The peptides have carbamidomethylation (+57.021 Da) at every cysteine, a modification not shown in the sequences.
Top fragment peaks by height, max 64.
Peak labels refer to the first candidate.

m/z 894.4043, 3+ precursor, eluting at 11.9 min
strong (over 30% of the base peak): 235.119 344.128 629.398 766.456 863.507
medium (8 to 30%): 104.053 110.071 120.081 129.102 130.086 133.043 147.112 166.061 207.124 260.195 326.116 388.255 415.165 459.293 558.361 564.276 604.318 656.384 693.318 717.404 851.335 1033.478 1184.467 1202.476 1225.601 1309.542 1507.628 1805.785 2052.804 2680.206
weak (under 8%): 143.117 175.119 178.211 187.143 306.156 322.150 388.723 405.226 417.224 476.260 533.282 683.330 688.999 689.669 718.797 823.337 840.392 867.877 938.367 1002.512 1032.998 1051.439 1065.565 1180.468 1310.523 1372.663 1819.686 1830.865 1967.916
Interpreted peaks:
| m/z | ion |
|---|---|
| 863.507 | y_9 |
| 235.119 | int PH |
| 766.456 | y_8 |
| 629.398 | y_7 |
| 344.128 | b_3 |
| 147.112 | y_1 |
| 207.124 | int PH-CO |
| 129.102 | y_1-H2O |
| 326.116 | b_3-H2O |
| 130.086 | y_1-NH3 |
| 558.361 | y_6 |
| 415.165 | b_4 |
| 693.318 | int PHSLEE |
| 120.081 | imm F |
| 459.293 | y_5 |
| 851.335 | b_8 |
| 260.195 | y_2 |
| 1225.601 | y_12 |
| 110.071 | imm H |
| 2052.804 | b_18 |
| 104.053 | imm M |
| 1309.542 | b_12 |
| 388.255 | y_4 |
| 564.276 | int PHSLE |
| 133.043 | imm C(cam) |
| 1830.865 | y_17 |
| 533.282 | y_11++ |
| 938.367 | b_9 |
| 1372.663 | y_13 |
| 1065.565 | y_11 |
| 306.156 | int PHA |
| 322.150 | int PHS |
| 1967.916 | y_18 |
| 823.337 | a_8 |
| 476.260 | int PHAVA |
| 1032.998 | y_19++ |
| 405.226 | int PHAV |
Top hit: (-17.03)-QTMASDPHSLEEFCSDPHAVAGALK (confidence 99%)
Modifications: cyclisation to pyroglutamate on the N-terminus; Chemical formula: C114H173N31O40S2; Intensity explained: 73%; Cleavages seen: 17 of 24; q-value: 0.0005; Precursor neutral mass: 2680.191 Da

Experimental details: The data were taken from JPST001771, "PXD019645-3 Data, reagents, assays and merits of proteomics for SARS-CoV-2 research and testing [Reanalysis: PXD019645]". The study provides deep proteomes of cell line models used in SARS-CoV-2 research (Calu-3, Caco-2, ACE2-transfected A549, Vero E6) and follows proteome changes upon SARS-CoV-2 infection of Vero E6 cells. It also builds spectral libraries for DIA and PRM assays of viral proteins. Conditions of this sample: material: cells. Peptides were produced with trypsin as the protease. What were the spectra measured on? Orbitrap Fusion Lumos.